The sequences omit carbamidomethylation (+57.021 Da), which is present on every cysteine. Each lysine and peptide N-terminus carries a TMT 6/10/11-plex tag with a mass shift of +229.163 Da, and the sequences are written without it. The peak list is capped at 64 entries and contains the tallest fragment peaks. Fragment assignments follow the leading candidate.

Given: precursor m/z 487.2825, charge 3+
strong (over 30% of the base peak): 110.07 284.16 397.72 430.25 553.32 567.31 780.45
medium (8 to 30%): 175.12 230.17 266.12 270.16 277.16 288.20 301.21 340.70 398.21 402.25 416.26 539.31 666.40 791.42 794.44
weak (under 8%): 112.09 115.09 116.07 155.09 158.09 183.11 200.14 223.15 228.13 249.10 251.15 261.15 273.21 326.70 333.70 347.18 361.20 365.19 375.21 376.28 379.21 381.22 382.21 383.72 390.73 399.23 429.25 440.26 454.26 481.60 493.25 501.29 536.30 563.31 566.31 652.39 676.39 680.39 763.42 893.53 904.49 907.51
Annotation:
175.12  y1
288.20  y2
416.26  y3
553.32  y4
277.16  y4^2
666.40  y5
333.70  y5^2
780.45  y6
390.73  y6^2
893.53  y7
301.21  b1
430.25  b2
567.31  b3
284.16  b3^2
680.39  b4
340.70  b4^2
794.44  b5
397.72  b5^2
907.51  b6
454.26  b6^2
158.09  y1-17
399.23  y3-17
536.30  y4-17
763.42  y6-17
382.21  y6-17^2
273.21  a1
402.25  a2
539.31  a3
481.60  prec-17^3
200.14  internal IN-28
223.15  internal HI-28
228.13  internal IN
251.15  internal HI
266.12  internal HQ
365.19  internal HIN
379.21  internal IHQ
493.25  internal NIHQ
110.07  immonium H
112.09  immonium R-17
230.17  whole tag
Best candidate: AEHINIHQLR (almost certain, 99%)
Modifications: only the fixed ones
Elemental formula: C61[13C]4H107N20[15N]O17
Precursor mass error: -0.1 ppm
Intensity explained: 85%
Cleavages seen: 9 of 9
Taxon: Gallus gallus
Neutral mass: 1458.826 Da

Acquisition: Sampled organism(s): Gallus gallus. Recorded for this sample: strain: specific-pathogen-free chicken; material: bursa of Fabricius; fraction: 5. Digestion of the proteins employed trypsin. Setup: Q Exactive Plus, HCD.